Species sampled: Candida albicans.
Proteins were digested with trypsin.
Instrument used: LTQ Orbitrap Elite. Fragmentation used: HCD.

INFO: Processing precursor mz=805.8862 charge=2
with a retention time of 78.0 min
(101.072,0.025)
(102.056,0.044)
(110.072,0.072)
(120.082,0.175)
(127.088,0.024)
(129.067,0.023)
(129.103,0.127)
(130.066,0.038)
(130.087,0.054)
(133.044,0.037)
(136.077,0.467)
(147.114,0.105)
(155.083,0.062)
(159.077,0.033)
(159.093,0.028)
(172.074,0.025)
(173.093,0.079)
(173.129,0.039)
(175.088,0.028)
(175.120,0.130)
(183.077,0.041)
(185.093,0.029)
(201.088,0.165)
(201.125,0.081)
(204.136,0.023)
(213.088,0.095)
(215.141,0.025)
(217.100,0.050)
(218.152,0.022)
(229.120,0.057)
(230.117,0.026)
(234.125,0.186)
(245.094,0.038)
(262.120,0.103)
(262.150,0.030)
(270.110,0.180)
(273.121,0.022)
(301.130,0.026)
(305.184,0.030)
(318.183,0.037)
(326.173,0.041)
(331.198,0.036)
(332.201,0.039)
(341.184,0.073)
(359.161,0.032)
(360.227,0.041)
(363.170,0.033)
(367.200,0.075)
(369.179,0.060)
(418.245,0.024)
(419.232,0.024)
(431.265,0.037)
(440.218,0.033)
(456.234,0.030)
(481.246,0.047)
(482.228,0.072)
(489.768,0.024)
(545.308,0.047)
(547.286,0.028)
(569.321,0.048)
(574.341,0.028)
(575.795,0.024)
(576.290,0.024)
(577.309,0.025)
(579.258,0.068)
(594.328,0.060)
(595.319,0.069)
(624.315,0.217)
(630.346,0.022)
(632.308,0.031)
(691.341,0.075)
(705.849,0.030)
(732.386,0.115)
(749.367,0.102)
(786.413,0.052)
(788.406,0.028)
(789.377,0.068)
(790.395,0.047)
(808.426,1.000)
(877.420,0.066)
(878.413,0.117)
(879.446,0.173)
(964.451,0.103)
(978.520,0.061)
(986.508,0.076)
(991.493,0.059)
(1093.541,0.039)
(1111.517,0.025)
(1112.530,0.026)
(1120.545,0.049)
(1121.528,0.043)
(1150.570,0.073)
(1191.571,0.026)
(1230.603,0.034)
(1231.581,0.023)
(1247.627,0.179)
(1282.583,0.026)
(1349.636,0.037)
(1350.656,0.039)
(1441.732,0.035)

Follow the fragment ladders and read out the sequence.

With m/z 805.8862 and charge 2+, the precursor has a neutral mass of 1609.758 Da.

y ladder (C-terminus first), start = water + proton (19.018):
y1 147.114: +128.096 = K
y2 218.152: +71.038 = A
y3 305.184: +87.032 = S
y4 419.232: +114.048 = N
y5 579.258: +160.026 = C(+57.02)
y7 749.367: +170.109 = a mass that would fit A + V, or G + L/I
y8 878.413: +129.046 = E
y9 991.493: +113.080 = L/I
y10 1120.545: +129.052 = E
y11 1191.571: +71.026 = A
y13 1349.636: +158.065 = a mass that would fit A + S, or G + T
Subtracting the last y ion from MH+: 261.13 = a mass that would fit F + N

b ions, from the N-terminus, starting at a proton (1.007):
b2 262.120: +261.113 = a mass that would fit F + N
b3 363.170: +101.050 = T

Between the cleavages of b 363.170 and y 1191.571, by the precursor mass: 57.03 = G

The steps fix {261.113}TGAELE{170.109}C(+57.02)NSAK, where a mass stands for residues that they leave open. Mass does not tell L from I, so L stands for either.

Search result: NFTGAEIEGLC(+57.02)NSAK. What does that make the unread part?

NF accounts for the 261.113 gap (calc. 261.111).
GL accounts for the 170.109 gap (calc. 170.106).
The peptide's calculated mass is 1609.741 Da.

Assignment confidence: 90%
Peak labels:
  102.056 imm. E
  120.082 imm. F
  129.103 y1-H2O
  130.087 y1-NH3
  133.044 imm. C(cam)
  147.114 y1
  201.125 y2-NH3
  218.152 y2
  234.125 a2
  245.094 b2-NH3
  262.120 b2
  305.184 y3
  363.170 b3
  419.232 y4
  579.258 y5
  749.367 y7
  878.413 y8
  991.493 y9
  1120.545 y10
  1191.571 y11
  1230.603 y12-H2O
  1231.581 y12-NH3
  1349.636 y13